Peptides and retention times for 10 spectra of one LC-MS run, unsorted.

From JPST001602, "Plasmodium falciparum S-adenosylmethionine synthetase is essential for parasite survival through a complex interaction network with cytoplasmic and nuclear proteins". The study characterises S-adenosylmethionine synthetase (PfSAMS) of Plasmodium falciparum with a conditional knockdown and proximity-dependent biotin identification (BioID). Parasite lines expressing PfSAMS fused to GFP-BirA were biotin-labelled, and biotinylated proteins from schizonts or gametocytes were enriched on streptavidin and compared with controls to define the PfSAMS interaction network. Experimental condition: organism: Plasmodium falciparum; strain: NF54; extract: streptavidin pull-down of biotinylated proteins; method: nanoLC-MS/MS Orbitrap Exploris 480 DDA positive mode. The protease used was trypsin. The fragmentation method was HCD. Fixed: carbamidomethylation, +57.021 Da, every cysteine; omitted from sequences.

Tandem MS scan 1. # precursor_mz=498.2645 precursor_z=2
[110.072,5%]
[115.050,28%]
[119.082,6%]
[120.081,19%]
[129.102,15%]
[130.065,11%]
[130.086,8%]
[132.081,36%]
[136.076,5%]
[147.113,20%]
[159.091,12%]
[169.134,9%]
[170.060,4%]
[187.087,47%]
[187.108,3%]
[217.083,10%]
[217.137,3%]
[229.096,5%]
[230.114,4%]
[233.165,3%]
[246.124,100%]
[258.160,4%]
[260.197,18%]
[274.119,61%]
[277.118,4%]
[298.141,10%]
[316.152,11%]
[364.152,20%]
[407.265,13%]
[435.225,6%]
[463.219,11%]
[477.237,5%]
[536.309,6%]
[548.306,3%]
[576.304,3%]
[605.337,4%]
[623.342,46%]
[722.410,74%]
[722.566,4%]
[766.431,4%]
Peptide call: SWVSEFLK [99%]
Fragment annotation: a2 at 246.12; y6 at 722.41; b2 at 274.12; y5 at 623.34; internal SEF at 364.15; y1 at 147.11; imm. F at 120.08; y2 at 260.20; y1-H2O at 129.10; y3 at 407.27; imm. W at 159.09; internal VSEF at 463.22; internal VSE at 316.15; internal SE at 217.08; internal VSE-H2O at 298.14; y1-NH3 at 130.09; y4 at 536.31; internal SEFL at 477.24; internal EF at 277.12; internal VS at 187.11
Elution time: 36.0 minutes

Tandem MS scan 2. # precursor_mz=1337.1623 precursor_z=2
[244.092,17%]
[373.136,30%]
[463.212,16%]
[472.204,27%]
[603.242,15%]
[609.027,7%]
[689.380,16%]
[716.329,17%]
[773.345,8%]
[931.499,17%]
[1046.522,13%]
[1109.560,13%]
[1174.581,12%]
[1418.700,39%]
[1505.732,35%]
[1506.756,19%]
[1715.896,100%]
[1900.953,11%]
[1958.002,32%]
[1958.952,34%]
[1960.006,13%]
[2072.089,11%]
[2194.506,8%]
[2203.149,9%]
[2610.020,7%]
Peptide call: NEEVMLGGQPISPFGADLEILCQR [99%]
Fragment annotation: y15 at 1715.90; y12 at 1418.70; y13 at 1505.73; y18 at 1958.00; b3 at 373.14; b4 at 472.20; y7 at 931.50; b2 at 244.09; b6 at 716.33; y5 at 689.38; y3 at 463.21; b5 at 603.24; y8 at 1046.52; y10 at 1174.58; y17 at 1900.95; b7 at 773.35
Elution time: 43.2 minutes

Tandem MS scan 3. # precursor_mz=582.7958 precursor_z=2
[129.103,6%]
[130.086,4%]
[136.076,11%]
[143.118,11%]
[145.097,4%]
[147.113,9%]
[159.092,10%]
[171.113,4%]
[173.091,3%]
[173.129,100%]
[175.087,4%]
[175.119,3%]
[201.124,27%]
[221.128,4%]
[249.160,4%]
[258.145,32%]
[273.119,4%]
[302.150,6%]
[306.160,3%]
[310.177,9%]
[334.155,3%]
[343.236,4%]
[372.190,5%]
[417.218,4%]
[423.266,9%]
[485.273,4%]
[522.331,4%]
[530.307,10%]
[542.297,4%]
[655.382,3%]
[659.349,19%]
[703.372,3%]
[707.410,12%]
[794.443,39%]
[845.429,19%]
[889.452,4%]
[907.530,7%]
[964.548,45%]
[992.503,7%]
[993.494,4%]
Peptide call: ATFWEIQNR [99%]
Fragment annotation: y6 at 845.43; y5 at 659.35; y4 at 530.31; imm. W at 159.09; y7 at 992.50; b3-H2O at 302.15; y3 at 417.22; a2 at 145.10; b2 at 173.09; y1 at 175.12
Probably mixed in: SLGLSGQVLYK [z=2] - y1 at 147.11; b2 at 201.12; b3 at 258.15; y2 at 310.18; y4 at 522.33; y6 at 707.41; y7 at 794.44; y8 at 907.53; y9 at 964.55
Elution time: 28.7 minutes

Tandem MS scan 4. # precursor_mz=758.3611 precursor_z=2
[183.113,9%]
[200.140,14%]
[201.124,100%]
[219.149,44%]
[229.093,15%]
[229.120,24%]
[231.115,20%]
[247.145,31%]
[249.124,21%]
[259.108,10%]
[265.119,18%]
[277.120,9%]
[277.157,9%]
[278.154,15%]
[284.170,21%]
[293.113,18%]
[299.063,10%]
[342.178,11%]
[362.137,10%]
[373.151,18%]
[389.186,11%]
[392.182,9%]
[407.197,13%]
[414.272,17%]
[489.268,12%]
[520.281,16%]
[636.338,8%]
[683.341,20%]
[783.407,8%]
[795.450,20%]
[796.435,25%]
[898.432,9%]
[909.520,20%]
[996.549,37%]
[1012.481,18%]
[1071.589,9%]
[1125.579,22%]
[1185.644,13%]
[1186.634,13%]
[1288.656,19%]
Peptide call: EFNINDFFNLDK [99%]
Fragment annotation: y9 at 1125.58; a2 at 249.12; b3-H2O at 373.15; y8 at 1012.48; y4 at 489.27; b2-H2O at 259.11; b2 at 277.12; y7 at 898.43; y5 at 636.34; y6 at 783.41
Probably mixed in: DIYESLLYLEMK [z=2] - b2 at 229.12; y2 at 278.15; b3 at 392.18; y3 at 407.20; y4 at 520.28; y6 at 796.44; y7 at 909.52; y8 at 996.55; y10 at 1288.66
Elution time: 42.2 minutes

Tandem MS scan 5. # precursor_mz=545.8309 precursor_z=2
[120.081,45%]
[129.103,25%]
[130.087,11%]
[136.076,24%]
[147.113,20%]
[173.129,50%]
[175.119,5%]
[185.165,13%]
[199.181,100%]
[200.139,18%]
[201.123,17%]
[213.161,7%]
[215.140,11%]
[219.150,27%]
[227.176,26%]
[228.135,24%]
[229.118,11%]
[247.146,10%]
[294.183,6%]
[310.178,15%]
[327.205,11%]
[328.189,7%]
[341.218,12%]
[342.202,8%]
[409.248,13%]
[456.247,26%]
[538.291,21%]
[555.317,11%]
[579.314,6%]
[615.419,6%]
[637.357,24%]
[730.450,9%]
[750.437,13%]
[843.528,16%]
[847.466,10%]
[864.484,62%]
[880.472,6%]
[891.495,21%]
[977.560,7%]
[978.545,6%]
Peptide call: LINIVEVYK [99%]
Fragment annotation: a2 at 199.18; y7 at 864.48; internal NIVE at 456.25; b2 at 227.18; y1-H2O at 129.10; internal IN at 228.14; y5 at 637.36; imm. Y at 136.08; y4 at 538.29; y1 at 147.11; internal IN-CO at 200.14; internal VE-CO at 201.12; y2 at 310.18; y6 at 750.44; y3 at 409.25; internal IV-CO at 185.17; b3 at 341.22; y1-NH3 at 130.09; internal NIV at 327.21; internal VE at 229.12; y7-NH3 at 847.47; internal IVE at 342.20; internal VEV at 328.19; internal IV at 213.16; y8 at 977.56
Elution time: 32.6 minutes

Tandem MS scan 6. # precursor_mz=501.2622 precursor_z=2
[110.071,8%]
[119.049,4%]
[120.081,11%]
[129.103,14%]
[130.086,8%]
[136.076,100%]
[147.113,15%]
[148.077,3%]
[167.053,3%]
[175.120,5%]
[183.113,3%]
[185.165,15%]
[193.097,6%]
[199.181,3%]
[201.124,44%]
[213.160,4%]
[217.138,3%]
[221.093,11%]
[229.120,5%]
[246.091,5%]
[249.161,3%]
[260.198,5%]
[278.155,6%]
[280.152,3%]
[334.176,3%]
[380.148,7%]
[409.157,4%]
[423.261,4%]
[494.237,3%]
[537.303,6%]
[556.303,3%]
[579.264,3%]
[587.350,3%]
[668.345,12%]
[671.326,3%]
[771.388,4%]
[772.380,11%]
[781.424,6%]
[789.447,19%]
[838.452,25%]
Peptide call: YGLMNYLK [99%]
Fragment annotation: imm. Y at 136.08; y7 at 838.45; y1 at 147.11; y1-H2O at 129.10; y5 at 668.35; b2 at 221.09; y1-NH3 at 130.09; y6 at 781.42; a2 at 193.10; y4 at 537.30; y2 at 260.20; internal MN at 246.09; internal MNY at 409.16; y3 at 423.26; b3 at 334.18; b5 at 579.26
Elution time: 32.0 minutes

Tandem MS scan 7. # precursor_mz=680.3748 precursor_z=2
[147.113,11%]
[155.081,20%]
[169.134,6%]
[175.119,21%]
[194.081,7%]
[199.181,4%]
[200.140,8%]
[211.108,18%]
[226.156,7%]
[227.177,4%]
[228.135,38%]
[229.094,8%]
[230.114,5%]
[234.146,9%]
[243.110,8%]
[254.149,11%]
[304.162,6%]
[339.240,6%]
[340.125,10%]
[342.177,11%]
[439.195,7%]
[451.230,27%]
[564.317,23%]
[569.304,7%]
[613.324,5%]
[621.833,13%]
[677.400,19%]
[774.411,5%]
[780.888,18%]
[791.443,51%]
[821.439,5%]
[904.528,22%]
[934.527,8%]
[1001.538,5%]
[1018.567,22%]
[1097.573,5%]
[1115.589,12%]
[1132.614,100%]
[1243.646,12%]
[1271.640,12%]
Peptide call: VQNNLNLIFER [99%]
Fragment annotation: y9 at 1132.61; y6 at 791.44; b2 at 228.14; y3 at 451.23; y4 at 564.32; y7 at 904.53; y8 at 1018.57; y1 at 175.12; y5 at 677.40; b2-NH3 at 211.11; y10-H2O^2 at 621.83; y9-NH3 at 1115.59; y10-NH3 at 1243.65; b3 at 342.18; internal NN at 229.09; a2 at 200.14; internal QN at 243.11; b5 at 569.30; b4-NH3 at 439.20; y2 at 304.16; y8-NH3 at 1001.54; y6-NH3 at 774.41; internal LI-CO at 199.18; internal LI at 227.18
Elution time: 32.9 minutes

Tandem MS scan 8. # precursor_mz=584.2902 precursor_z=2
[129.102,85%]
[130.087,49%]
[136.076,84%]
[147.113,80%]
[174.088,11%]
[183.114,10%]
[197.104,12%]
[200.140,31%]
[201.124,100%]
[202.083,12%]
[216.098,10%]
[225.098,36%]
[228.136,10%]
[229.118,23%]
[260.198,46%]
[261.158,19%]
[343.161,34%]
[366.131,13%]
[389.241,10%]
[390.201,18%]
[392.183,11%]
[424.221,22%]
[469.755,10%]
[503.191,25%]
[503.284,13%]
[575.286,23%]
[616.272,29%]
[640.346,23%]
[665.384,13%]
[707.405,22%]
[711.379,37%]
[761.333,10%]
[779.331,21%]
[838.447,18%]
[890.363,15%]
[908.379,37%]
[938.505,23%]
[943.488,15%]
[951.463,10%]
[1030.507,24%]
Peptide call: HSYDIYEIK [99%]
Fragment annotation: internal DI-CO at 201.12; y1-H2O at 129.10; imm. Y at 136.08; y1 at 147.11; y1-NH3 at 130.09; y2 at 260.20; b7 at 908.38; b2 at 225.10; b5 at 616.27; b4 at 503.19; y8 at 1030.51; internal DI at 229.12; precursor-H2O^2 at 575.29; b6 at 779.33; y7 at 943.49; b7-H2O at 890.36; internal SYD at 366.13; y5 at 665.38; a2 at 197.10; internal YDI at 392.18; y3 at 389.24; b6-H2O at 761.33
Elution time: 23.5 minutes

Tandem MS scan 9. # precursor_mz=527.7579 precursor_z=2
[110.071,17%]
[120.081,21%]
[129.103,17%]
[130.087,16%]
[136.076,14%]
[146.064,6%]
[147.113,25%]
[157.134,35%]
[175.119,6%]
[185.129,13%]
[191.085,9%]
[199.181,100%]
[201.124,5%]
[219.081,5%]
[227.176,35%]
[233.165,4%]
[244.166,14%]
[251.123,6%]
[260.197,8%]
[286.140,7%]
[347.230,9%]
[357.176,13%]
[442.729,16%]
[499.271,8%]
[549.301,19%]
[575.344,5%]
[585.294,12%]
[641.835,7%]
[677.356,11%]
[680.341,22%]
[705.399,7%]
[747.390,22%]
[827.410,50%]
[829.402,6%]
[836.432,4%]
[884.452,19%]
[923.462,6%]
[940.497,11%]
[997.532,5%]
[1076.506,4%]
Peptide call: MSMSFNIPK [99%]
Fragment annotation: y1 at 147.11; imm. F at 120.08; y1-H2O at 129.10; y1-NH3 at 130.09; y2 at 244.17; a2 at 191.09; y6 at 705.40; y8 at 923.46; b2 at 219.08; y7 at 836.43
Probably mixed in: IIAIGDIHGDVESLK [z=3] - b2 at 227.18; y2 at 260.20; y3 at 347.23; y5 at 575.34; y7 at 747.39; y8 at 884.45; y9 at 997.53
Elution time: 30.9 minutes

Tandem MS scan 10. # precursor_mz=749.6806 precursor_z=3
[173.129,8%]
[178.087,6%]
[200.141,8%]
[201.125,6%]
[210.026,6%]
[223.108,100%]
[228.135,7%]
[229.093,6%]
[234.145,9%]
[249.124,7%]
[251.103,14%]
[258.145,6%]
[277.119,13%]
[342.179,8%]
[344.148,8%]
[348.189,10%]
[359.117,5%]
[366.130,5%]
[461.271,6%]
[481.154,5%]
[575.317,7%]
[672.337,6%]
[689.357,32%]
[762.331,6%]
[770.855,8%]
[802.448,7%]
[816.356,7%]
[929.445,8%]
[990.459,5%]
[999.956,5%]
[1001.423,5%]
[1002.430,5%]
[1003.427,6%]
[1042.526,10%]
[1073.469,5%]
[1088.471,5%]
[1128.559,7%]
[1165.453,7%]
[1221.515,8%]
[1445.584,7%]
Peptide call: SYDDIIHEDENNINNLNSK [99%]
Fragment annotation: a2 at 223.11; y6 at 689.36; b2 at 251.10; y3 at 348.19; y2 at 234.15; internal NI-CO at 200.14; internal NNI at 342.18; y13^2 at 770.86; internal DDI at 344.15; y7 at 802.45; internal NI at 228.14; b12 at 1445.58; y5 at 575.32; y6-NH3 at 672.34; y13-NH3^2 at 762.33; y4 at 461.27; internal NN at 229.09; b4 at 481.15; b3 at 366.13; internal DEN at 359.12; y17-NH3^2 at 990.46
Elution time: 26.6 minutes